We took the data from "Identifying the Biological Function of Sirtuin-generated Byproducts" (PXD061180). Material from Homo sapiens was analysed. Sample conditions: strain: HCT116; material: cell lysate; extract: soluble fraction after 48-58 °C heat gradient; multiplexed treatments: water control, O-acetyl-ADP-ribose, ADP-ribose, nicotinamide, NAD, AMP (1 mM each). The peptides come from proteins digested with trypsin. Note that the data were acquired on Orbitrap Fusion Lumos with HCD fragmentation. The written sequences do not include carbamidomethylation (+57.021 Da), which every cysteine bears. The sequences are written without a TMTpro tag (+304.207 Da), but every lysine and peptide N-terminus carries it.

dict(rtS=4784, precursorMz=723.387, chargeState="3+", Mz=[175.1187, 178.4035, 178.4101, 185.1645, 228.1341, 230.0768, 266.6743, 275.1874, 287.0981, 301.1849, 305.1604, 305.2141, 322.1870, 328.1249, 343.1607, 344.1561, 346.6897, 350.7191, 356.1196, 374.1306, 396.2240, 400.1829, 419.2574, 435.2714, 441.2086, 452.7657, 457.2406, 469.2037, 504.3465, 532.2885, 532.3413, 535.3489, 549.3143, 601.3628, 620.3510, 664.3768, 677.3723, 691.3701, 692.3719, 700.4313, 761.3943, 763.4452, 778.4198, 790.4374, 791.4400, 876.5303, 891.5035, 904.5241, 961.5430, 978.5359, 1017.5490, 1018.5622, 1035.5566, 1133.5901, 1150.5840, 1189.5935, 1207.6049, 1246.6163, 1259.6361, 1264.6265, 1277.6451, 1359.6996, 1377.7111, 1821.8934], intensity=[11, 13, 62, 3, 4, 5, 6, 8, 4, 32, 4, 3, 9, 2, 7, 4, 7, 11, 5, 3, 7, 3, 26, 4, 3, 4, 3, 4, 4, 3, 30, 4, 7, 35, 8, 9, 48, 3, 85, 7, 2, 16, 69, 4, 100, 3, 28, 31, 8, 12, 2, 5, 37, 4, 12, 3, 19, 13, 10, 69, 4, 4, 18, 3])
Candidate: NLCVIGGDGSLTGANLFR
Chance of being right: 0.65
Alternatives: NLCVIGGDGSLTGANIFR, 0.35
Mass alone cannot separate the I and L versions.
What each peak is for the first candidate: [(791.44, "b4"), (692.37, "b3"), (778.42, "y7"), (1264.63, "y13"), (677.37, "y6"), (1035.56, "y10"), (904.52, "b5"), (532.34, "b2"), (891.50, "y8"), (419.26, "b1"), (1207.60, "y12"), (1377.71, "y14"), (763.45, "a4"), (1246.62, "y13-H2O"), (1150.58, "y11"), (978.54, "y9"), (175.12, "y1"), (1259.64, "b10-H2O"), (322.19, "y2"), (664.38, "a3"), (961.54, "b6"), (620.35, "y5"), (549.31, "y4"), (343.16, "internal IGGD"), (1018.56, "b7"), (230.08, "internal GGD"), (1133.59, "b8"), (305.16, "y2-NH3"), (1277.65, "b10"), (1359.70, "y14-H2O"), (287.10, "internal GGDG"), (344.16, "internal TGAN"), (504.35, "a2"), (228.13, "internal NL"), (435.27, "y3"), (305.21, "whole tag"), (876.53, "a5"), (532.29, "y4-NH3"), (1189.59, "y12-H2O"), (1017.55, "y10-H2O"), (761.39, "y7-NH3")]